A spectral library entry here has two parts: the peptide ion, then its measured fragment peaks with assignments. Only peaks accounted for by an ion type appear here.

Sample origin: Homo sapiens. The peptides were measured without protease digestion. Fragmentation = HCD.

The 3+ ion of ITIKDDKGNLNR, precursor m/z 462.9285
(175.120; 20) [y1]
(187.144; 63) [a2]
(197.130; 13) [b2-H2O]
(215.139; 25) [b2]
(289.163; 14) [y2]
(402.249; 13) [y3]
(408.724; 13) [y7^2]
(466.238; 14) [y8^2]
(516.293; 7) [y4]
(521.775; 11) [y9-NH3^2]
(530.281; 100) [y9^2]
(573.312; 59) [y5]
(586.821; 42) [y10^2]
(628.351; 7) [y11-H2O^2]
(628.841; 12) [y11-NH3^2]
(637.345; 46) [y11^2]
(637.848; 49) [y11^2 iso1]
(701.409; 23) [y6]
(816.439; 26) [y7]
(931.454; 35) [y8]
(1059.557; 15) [y9]
Reliability: very high, 99%

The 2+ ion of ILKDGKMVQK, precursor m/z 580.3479
(129.102; 82) [y1-H2O]
(147.113; 19) [y1]
(199.181; 70) [a2]
(227.175; 24) [b2]
(242.185; 11) [internal-LK]
(258.144; 11) [y2-NH3]
(275.170; 11) [y2]
(374.240; 7) [y3]
(458.257; 7) [y8-H2O^2]
(458.753; 19) [y8-NH3^2]
(467.264; 84) [y8^2]
(470.297; 14) [b4]
(505.283; 10) [y4]
(523.808; 51) [y9^2]
(571.347; 11) [precursor-H2O^2]
(571.835; 16) [precursor-NH3^2]
(690.397; 21) [y6]
(787.417; 20) [y7-H2O]
(788.400; 10) [y7-NH3]
(805.423; 76) [y7]
(915.510; 9) [y8-H2O]
(916.498; 10) [y8-NH3]
(933.518; 100) [y8]
(1013.584; 11) [b9]
(1046.597; 13) [y9]
Reliability: very high, 99%

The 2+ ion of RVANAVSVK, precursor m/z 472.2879
(129.102; 69) [y1-H2O]
(130.086; 44) [y1-NH3]
(147.113; 90) [y1]
(159.112; 7) [internal-VS-CO]
(169.097; 5) [internal-VS-H2O]
(187.107; 6) [internal-VS]
(246.181; 28) [y2]
(256.651; 12) [b5^2]
(306.186; 12) [b6^2]
(333.214; 36) [y3]
(340.696; 10) [b7-H2O^2]
(349.701; 27) [b7^2]
(441.259; 16) [b4]
(463.282; 25) [precursor-H2O^2]
(463.770; 58) [precursor-NH3^2]
(484.301; 10) [a5]
(503.316; 17) [y5]
(512.294; 74) [b5]
(583.369; 26) [a6]
(611.363; 58) [b6]
(670.399; 17) [a7]
(680.383; 57) [b7-H2O]
(698.396; 100) [b7]
(769.468; 76) [a8]
(797.463; 57) [b8]
Reliability: very high, 99%

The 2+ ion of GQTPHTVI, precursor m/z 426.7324
(110.071; 47) [immonium H]
(132.102; 65) [y1]
(169.061; 77) [b2-NH3]
(186.088; 100) [b2]
(231.170; 13) [y2]
(287.136; 13) [b3]
(318.157; 22) [internal-TPH-H2O]
(336.168; 18) [internal-TPH]
(338.185; 14) [internal-HTV]
(451.268; 59) [y4-H2O]
(469.278; 46) [y4]
(548.322; 18) [y5-H2O]
(566.331; 21) [y5]
(604.281; 16) [b6-H2O]
(649.367; 13) [y6-H2O]
(667.383; 30) [y6]
Reliability: very high, 98%

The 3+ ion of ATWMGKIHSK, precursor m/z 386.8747
(110.071; 36) [immonium H]
(129.102; 64) [y1-H2O]
(130.087; 17) [y1-NH3]
(145.097; 42) [a2]
(147.113; 21) [y1]
(159.092; 100) [immonium W]
(173.092; 23) [b2]
(234.145; 25) [y2]
(335.206; 13) [y6^2]
(353.193; 17) [y3-H2O]
(371.203; 46) [y3]
(400.727; 20) [y7^2]
(436.270; 15) [internal-GKIH]
(484.290; 18) [y4]
(493.771; 8) [y8^2]
(669.405; 72) [y6]
(782.441; 8) [y7-H2O]
(800.446; 49) [y7]
Reliability: very high, 99%

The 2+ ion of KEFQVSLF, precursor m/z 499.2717
(120.081; 82) [immonium F]
(166.086; 100) [y1]
(261.160; 21) [y2-H2O]
(279.172; 19) [y2]
(533.272; 19) [b4]
(632.341; 21) [b5]
(719.367; 26) [b6]
(832.455; 21) [b7]
Reliability: high, 85%
Lower-ranked matches: KIAGFDSIF - very low, 5%